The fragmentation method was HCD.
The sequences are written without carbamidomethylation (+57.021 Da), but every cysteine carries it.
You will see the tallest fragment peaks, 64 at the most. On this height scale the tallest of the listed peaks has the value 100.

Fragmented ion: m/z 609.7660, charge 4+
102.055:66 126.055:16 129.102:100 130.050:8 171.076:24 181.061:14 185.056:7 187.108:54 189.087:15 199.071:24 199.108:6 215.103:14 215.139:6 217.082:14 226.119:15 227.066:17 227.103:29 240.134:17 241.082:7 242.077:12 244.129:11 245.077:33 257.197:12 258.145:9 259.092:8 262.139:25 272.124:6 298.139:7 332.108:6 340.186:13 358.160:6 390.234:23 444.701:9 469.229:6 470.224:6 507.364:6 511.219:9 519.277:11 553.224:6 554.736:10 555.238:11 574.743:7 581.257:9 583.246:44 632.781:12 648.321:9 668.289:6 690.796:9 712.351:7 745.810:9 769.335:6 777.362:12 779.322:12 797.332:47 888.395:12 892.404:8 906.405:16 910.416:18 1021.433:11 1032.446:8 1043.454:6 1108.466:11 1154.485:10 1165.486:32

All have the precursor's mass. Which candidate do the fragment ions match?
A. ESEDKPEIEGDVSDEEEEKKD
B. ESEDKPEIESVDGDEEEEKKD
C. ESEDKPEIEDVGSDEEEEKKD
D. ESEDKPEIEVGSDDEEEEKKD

Final answer: C, ESEDKPEIEDVGSDEEEEKKD.

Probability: 99%
Assigned peaks: 102.055 = a1, 187.108 = y3-NH3^2, 797.332 = b7-H2O, 583.246 = y10^2, 245.077 = internal-ED, 1165.486 = y10, 227.103 = internal-PE, 262.139 = y2, 199.071 = b2-H2O, 390.234 = y3, 910.416 = b8-H2O, 227.066 = internal-ED-H2O, 240.134 = internal-EK-H2O, 906.405 = y7, 189.087 = a2, 217.082 = b2, 215.103 = internal-DV, 340.186 = internal-PEI, 777.362 = y6, 888.395 = y7-H2O, 632.781 = y11^2, 257.197 = internal-KK, 1021.433 = y8, 519.277 = y4, 555.238 = y9^2 13C, 1108.466 = y9, 244.129 = y2-H2O, 1154.485 = b10-H2O, 554.736 = y9^2, 745.810 = y13-H2O^2, 648.321 = y5, 511.219 = y8^2, 258.145 = internal-EK, 444.701 = y7-H2O^2, 259.092 = internal-EE, 241.082 = internal-EE-H2O, 668.289 = b6-H2O, 469.229 = internal-PEIE, 358.160 = internal-IED, 332.108 = internal-SED, 199.108 = internal-PE-CO, 272.124 = internal-DVG, 470.224 = internal-EDKP